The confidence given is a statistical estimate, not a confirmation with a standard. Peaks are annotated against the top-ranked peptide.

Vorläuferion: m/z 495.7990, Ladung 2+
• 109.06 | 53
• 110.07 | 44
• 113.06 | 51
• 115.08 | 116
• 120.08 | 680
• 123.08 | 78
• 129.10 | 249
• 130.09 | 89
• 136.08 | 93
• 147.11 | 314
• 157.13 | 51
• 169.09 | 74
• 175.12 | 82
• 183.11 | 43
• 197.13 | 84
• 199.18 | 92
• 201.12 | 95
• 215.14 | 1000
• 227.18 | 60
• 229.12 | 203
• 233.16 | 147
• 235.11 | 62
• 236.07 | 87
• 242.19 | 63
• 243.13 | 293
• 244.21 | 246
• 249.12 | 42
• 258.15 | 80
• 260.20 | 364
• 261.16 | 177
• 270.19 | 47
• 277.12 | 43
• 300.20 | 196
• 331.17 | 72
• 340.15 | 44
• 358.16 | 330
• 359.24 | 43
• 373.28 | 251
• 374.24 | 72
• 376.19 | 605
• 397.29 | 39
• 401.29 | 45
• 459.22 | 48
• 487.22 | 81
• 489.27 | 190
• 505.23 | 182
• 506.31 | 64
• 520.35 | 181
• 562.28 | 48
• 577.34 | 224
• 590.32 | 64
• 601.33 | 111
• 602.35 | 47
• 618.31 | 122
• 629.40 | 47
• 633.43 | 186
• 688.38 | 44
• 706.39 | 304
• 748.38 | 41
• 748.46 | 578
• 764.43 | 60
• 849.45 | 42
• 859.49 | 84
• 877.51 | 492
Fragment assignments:
m/z 147.11: y1 +K
m/z 260.20: y2 +L
m/z 373.28: y3 +I
m/z 520.35: y4 +F
m/z 633.43: y5 +L
m/z 748.46: y6 +D
m/z 877.51: y7 +E
m/z 243.13: b2 +LE
m/z 358.16: b3 +D
m/z 618.31: b5 +LF
m/z 129.10: y1-H2O
m/z 130.09: y1-NH3
m/z 242.19: y2-H2O
m/z 859.49: y7-H2O
m/z 340.15: b3-H2O
m/z 215.14: a2
m/z 590.32: a5
m/z 199.18: internal IL-CO
m/z 201.12: internal DL-CO
m/z 227.18: internal IL
m/z 229.12: internal DL
m/z 233.16: internal LF-CO
m/z 261.16: internal LF
m/z 374.24: internal LFI
m/z 376.19: internal DLF
m/z 489.27: internal DLFI
m/z 505.23: internal EDLF
m/z 120.08: immonium F
Suggested sequence: LEDLFILK (very high)
Matched intensity: 71% | Bond coverage: 7 of 7 | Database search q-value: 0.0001 | Species: Entamoeba histolytica | Order not shown by the fragments: none
Likely also present: GDLEAFLAR/2 at m/z 496.26, with y1 175.12, y3 359.24, y4 506.31, y5 577.34, y6 706.39

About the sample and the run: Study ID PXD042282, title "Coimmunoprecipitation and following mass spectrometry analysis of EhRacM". The origin of the sample is Entamoeba histolytica HM-1:IMSS. Conditions of this sample: strain: HM-1:IMSS; material: trophozoites; genotype: HA-EhRacM overexpression; treatment: DSP crosslinking; medium: BIS medium; extract: anti-HA co-immunoprecipitation eluate. Digest: trypsin. Instrument for these spectra: Orbitrap Fusion Lumos.